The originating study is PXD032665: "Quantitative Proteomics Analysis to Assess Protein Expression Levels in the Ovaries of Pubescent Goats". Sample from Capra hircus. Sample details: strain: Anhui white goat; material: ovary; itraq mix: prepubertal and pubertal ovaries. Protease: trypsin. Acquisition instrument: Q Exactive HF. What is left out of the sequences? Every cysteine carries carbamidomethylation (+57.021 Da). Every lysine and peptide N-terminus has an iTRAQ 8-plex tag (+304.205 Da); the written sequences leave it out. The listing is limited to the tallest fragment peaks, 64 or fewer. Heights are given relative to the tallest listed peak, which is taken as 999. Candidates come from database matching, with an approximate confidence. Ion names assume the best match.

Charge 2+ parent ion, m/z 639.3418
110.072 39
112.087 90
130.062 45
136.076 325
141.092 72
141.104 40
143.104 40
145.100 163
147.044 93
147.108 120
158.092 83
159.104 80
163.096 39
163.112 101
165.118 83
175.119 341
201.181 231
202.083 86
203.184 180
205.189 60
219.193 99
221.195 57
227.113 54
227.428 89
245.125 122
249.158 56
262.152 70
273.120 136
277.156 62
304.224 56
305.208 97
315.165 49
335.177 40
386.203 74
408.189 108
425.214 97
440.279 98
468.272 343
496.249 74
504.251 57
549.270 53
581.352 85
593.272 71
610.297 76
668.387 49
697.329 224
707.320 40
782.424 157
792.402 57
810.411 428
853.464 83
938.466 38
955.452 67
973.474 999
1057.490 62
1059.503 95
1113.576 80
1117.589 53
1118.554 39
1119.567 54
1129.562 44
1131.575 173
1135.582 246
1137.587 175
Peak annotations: Imm-R-NH3 = 112.09 | Imm-Y = 136.08 | y1-NH3 = 158.09 | y1 = 175.12 | y2-NH3 = 245.13 | y2 = 262.15 | int. SNA = 273.12 | int. LSN = 315.17 | int. LSNA = 386.20 | y3-NH3 = 408.19 | y3 = 425.21 | a1 = 440.28 | b1 = 468.27 | y4 = 496.25 | b2 = 581.35 | y5-NH3 = 593.27 | y5 = 610.30 | b3 = 668.39 | y6 = 697.33 | b4 = 782.42 | y7-H2O = 792.40 | y7 = 810.41 | b5 = 853.46
Peptide: YLSNAYSR - 99%
Elemental formula: C50[13C]7H88N15[15N]O17; Error: -2.2 ppm; Matched intensity: 43%; Protein: Chloride intracellular channel protein (CLIC4, A0A452E998); Protein positions: 220-227; Observed mass: 1276.669 Da; Residues whose order the peaks leave open: none